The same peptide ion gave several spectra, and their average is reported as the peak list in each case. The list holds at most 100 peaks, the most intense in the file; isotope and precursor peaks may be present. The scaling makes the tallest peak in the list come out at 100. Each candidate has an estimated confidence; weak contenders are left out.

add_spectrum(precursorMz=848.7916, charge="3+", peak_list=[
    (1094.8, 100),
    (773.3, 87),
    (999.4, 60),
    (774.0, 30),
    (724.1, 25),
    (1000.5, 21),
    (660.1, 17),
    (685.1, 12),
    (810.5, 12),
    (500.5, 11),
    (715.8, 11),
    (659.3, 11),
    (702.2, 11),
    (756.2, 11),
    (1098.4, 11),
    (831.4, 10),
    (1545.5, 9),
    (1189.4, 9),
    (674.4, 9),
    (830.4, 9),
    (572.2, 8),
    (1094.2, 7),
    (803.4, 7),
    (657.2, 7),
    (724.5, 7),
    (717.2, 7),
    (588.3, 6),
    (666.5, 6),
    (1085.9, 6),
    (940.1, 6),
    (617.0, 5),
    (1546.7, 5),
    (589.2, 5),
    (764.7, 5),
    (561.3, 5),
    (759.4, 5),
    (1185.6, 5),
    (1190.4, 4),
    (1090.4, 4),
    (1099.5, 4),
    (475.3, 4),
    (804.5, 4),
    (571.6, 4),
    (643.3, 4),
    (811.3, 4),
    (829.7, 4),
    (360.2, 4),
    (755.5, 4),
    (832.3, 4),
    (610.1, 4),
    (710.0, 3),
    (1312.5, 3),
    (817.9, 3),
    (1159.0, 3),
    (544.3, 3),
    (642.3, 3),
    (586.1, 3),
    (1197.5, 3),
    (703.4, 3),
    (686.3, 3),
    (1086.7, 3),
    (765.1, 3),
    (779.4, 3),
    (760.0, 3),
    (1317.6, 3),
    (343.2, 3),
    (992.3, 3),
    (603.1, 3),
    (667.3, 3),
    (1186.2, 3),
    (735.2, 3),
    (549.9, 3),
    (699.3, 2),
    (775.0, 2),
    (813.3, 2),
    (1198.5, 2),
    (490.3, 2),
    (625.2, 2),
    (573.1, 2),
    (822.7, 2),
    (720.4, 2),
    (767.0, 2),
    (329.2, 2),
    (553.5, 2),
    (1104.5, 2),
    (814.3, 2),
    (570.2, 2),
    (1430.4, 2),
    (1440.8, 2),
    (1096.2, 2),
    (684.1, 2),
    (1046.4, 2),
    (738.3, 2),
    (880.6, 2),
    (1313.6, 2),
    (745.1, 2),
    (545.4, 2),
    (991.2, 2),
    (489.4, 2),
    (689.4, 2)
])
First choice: DLKPLVLMGHQDVVPVNQASLDR
Estimated probability: 99%
Chemical formula: C111H186N32O34S | Theoretical neutral mass: 2543.3530 Da | Intensity explained: 55% | Bond coverage: 14 of 22 | Protein: Uncharacterized carboxypeptidase C24C9.08 (SPAC24C9.08, O13968) | Organism: Schizosaccharomyces pombe
Peak annotations: 561.3 [y5], 803.4 [y7], 999.4 [y9], 500.5 [y9++], 1098.4 [y10], 1197.5 [y11], 1312.5 [y12], 817.9 [y15++], 940.1 [y17++], 660.1 [y18+++], 1094.8 [y20++], 810.5 [y22+++], 779.4 [b7], 1104.5 [b10], 674.4 [b12++], 1545.5 [b14], 773.3 [b14++], 1185.6 [b22++], 724.1 [b13++ or y20-H2O+++], 804.5 [y7 13C], 1000.5 [y9 13C], 1099.5 [y10 13C], 1198.5 [y11 13C], 1313.6 [y12 13C], 1546.7 [b14 13C]

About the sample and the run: The biological material was derived from Schizosaccharomyces pombe. Fragmentation method: CID. Fragments were measured at unit resolution, so match them within 0.5 m/z.